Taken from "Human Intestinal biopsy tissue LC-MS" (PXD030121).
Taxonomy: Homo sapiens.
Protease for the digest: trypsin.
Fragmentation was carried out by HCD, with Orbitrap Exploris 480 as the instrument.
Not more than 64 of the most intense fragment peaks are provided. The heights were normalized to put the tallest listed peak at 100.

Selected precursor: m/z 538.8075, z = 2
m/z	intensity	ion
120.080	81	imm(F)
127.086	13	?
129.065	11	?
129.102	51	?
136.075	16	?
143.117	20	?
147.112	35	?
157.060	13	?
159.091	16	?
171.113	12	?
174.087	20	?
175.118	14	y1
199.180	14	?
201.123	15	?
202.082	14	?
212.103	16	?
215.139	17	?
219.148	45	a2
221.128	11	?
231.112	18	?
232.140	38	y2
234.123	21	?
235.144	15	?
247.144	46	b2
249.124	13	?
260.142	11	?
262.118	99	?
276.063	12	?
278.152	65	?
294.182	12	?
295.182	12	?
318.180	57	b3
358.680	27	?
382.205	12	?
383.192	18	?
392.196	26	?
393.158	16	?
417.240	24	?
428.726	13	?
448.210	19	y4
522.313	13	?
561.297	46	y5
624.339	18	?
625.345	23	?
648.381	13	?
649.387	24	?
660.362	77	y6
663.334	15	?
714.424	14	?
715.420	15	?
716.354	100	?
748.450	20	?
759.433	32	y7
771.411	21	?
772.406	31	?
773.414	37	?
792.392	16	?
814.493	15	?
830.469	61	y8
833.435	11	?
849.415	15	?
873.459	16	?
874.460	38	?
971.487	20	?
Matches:
* VFAVVITDGR (99%)
Calculated monoisotopic mass: 1075.6026 Da
Cleavages seen: 7 of 9
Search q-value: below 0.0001
Protein's organism: Homo sapiens